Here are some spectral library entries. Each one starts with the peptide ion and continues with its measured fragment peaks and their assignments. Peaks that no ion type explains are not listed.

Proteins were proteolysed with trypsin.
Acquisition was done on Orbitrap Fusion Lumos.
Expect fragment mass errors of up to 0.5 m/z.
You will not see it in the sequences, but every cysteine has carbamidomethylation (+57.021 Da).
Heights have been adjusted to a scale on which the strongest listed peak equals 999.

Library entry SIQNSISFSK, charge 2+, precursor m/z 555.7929
120.04 94 imm(F)
147.09 99 y1
173.14 999 a2
201.18 168 b2
216.14 29 y2-H2O
234.17 138 y2
329.19 70 b3
381.17 168 y3
426.21 52 b4-NH3
446.80 247 y8-H2O^2
450.22 39 y4-H2O
468.22 327 y4
512.20 47 b5-H2O
513.18 75 b5-NH3
581.33 104 y5
668.32 111 y6
782.36 225 y7
892.48 80 y8-H2O
893.38 191 y8-NH3
910.37 240 y8
Estimated confidence: high